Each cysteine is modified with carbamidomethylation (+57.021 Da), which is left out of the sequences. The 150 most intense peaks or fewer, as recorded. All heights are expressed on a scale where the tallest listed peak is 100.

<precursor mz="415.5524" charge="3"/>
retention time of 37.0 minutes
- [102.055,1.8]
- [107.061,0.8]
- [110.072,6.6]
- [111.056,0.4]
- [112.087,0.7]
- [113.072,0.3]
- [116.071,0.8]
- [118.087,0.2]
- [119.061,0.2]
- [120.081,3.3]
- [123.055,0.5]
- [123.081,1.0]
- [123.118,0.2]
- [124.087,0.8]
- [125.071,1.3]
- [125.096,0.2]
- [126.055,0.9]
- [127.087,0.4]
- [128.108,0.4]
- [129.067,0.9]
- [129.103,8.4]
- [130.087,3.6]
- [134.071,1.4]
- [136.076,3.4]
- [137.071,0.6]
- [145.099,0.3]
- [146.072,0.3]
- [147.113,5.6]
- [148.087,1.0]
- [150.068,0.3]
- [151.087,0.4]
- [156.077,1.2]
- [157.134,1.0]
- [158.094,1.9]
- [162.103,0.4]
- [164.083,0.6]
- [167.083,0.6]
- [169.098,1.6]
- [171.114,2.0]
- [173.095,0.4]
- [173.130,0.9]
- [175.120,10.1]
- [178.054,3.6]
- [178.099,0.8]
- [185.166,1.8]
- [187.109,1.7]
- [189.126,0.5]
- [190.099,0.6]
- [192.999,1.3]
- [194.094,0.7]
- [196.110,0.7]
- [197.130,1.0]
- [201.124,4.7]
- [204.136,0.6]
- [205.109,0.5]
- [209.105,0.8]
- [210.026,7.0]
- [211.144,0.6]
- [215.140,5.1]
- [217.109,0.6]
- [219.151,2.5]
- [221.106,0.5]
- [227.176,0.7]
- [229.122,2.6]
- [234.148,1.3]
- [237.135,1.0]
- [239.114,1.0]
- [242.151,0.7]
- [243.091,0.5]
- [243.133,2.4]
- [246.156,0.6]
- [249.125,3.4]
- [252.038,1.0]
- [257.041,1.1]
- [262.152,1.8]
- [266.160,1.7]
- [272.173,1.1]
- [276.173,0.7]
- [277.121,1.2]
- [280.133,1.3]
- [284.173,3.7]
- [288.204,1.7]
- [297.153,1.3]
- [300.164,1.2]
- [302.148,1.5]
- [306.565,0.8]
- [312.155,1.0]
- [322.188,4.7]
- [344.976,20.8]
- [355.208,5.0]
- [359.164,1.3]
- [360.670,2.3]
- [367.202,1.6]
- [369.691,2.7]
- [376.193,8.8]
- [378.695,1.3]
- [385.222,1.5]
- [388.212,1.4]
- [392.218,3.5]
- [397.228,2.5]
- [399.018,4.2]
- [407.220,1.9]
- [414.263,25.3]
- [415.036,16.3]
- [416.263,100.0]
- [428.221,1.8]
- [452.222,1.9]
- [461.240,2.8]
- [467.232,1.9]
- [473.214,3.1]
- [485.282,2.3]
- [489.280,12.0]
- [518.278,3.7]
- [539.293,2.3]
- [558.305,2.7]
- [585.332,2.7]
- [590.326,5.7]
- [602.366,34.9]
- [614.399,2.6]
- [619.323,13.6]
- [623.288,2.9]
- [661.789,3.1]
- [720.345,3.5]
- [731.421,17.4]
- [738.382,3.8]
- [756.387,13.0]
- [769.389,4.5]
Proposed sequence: LEFVHTYAHK 99%
Mods: none
Formula: C59H85N15O15
Calculated mass: 1243.6350 Da
Precursor error: +0.3 ppm
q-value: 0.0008
Protein match: Uncharacterized protein (CHLRE_09g405500v5, A0A2K3DF70)
Taxon: Chlamydomonas reinhardtii
Measured neutral mass: 1243.635 Da
Termini: one end was not made by the enzyme
Order not fixed by the main ion series: L1-E2
Explained peaks:
102.055  E immonium
110.072  H immonium
120.081  F immonium
129.103  y1-H2O
130.087  y1-NH3
136.076  Y immonium
147.113  y1
215.140  a2
243.133  b2
266.160  y2-H2O
284.173  y2
355.208  y3
369.691  y6-H2O++
378.695  y6++
428.221  y7++
473.214  internal-HTYA
489.280  b4
518.278  y4
619.323  y5
738.382  y6-H2O
756.387  y6

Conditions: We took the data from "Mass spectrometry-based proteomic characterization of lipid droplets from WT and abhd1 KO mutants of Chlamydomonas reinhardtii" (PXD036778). The biological material was derived from Chlamydomonas reinhardtii. Sample conditions: material: isolated lipid droplets; treatment: nitrogen starvation; genotype: wild type. The sample was digested using trypsin. The mass spectrometer used for acquisition was Q Exactive HF.